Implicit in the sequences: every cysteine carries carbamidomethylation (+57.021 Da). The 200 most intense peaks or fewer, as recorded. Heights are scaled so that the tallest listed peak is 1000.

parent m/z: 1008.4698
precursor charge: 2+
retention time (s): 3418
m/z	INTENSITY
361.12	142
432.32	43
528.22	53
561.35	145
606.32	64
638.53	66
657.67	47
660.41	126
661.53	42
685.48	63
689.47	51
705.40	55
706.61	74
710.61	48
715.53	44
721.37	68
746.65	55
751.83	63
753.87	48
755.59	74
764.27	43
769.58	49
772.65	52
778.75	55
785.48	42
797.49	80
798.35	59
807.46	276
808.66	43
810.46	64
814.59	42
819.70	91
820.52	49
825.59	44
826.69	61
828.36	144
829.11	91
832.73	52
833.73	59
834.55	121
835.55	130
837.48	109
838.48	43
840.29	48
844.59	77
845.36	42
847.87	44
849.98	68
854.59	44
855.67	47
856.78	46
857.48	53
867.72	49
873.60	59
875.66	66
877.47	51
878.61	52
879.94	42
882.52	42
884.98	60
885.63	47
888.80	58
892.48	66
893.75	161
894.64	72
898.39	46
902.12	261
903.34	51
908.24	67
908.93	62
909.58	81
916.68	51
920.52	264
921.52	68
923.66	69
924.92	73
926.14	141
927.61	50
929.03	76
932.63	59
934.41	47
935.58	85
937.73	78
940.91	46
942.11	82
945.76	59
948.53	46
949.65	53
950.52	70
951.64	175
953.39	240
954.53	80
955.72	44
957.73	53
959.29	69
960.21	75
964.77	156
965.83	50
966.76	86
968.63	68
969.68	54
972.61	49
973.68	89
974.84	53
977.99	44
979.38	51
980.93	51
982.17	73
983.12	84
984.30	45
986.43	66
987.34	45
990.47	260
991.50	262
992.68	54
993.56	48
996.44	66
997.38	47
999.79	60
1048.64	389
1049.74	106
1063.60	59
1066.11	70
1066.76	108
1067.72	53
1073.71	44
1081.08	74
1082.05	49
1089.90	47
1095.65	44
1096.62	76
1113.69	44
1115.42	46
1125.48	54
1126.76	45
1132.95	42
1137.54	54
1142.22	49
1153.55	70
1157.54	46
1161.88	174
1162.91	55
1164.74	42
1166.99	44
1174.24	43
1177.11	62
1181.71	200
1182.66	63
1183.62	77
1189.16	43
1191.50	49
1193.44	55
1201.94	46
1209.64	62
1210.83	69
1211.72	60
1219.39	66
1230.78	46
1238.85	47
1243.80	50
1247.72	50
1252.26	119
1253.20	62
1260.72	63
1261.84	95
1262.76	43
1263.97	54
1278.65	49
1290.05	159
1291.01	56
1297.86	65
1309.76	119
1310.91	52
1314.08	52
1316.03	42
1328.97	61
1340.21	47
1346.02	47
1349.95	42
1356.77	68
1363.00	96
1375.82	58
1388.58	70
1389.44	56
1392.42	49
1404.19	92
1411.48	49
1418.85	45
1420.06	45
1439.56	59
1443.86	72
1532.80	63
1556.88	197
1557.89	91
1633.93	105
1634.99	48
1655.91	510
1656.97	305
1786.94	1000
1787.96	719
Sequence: AGHITSDDGVLDFDIVMPN
Match confidence: high
Precursor error: -2.8 ppm | Cleavages seen: 9 of 18 | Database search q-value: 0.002 | Taxon: Bacillus subtilis | Neutral mass: 2014.925 Da
Assigned peaks:
y3+: 361.12
b8+: 797.49
y7+: 835.55
b9+: 854.59
b10-H2O+ or y17-H2O++: 935.58
y8+: 950.52
b10+: 953.39
b10+ M+1: 954.53
b11-H2O+: 1048.64
b11-H2O+ M+1: 1049.74
y9+: 1063.60
b11+: 1066.76
b11+ M+1: 1067.72
b12+: 1181.71
b12+ M+1: 1182.66
b14+: 1443.86
b15+: 1556.88
b15+ M+1: 1557.89
b16+: 1655.91
b16+ M+1: 1656.97
b17+: 1786.94
b17+ M+1: 1787.96

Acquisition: The analysed material came from Bacillus subtilis subsp. subtilis str. 168. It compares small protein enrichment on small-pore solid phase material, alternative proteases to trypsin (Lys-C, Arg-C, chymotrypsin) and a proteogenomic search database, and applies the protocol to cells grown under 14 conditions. The sample: strain: 168 trp+; material: cells (intracellular proteins); extract: Arg-C digest; method: LTQ Orbitrap Elite, CID. Peptides were produced with trypsin as the protease. The spectra were recorded with CID fragmentation. MS2 resolution: low (0.5 m/z tolerance).